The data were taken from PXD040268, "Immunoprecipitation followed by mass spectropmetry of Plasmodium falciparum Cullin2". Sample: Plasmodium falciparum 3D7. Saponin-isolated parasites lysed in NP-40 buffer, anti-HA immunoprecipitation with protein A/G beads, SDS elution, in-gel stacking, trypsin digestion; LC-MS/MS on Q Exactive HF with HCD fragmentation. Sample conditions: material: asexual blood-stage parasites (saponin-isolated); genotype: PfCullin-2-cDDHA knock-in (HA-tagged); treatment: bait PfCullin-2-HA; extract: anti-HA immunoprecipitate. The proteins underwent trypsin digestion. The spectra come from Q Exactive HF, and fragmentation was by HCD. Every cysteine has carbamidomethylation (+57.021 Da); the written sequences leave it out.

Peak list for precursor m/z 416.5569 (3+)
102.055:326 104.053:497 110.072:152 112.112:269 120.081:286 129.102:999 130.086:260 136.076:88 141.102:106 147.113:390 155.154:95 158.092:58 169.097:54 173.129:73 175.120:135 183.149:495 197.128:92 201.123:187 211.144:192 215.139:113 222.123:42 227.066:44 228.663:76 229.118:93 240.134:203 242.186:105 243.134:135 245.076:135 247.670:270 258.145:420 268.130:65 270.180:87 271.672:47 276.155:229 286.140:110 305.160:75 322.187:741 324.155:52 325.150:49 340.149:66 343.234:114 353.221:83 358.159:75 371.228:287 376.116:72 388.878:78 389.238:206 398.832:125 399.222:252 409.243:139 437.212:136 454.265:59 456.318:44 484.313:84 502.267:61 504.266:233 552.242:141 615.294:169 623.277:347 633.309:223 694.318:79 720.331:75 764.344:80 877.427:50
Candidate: IKEIMEDLEK
Estimated confidence: confident, 99%
Other possibilities: none in contention
PTMs: none; Elemental formula: C54H94N12O19S; Explained intensity: 46%; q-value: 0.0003; Source protein: Exported protein 3 (PF3D7_1024800, Q8IJF6); Residues: 835-844
Annotated peaks: 147.113 [y1], 276.155 [y2], 389.238 [y3], 504.266 [y4], 633.309 [y5], 764.344 [y6], 877.427 [y7], 242.186 [b2], 371.228 [b3], 484.313 [b4], 129.102 [y1-H2O], 130.086 [y1-NH3], 258.145 [y2-H2O], 615.294 [y5-H2O], 353.221 [b3-H2O], 343.234 [a3], 456.318 [a4], 340.149 [internal EDL-H2O], 358.159 [internal EDL], 376.116 [internal MED], 502.267 [internal KEIM], 102.055 [imm(E)], 104.053 [imm(M)]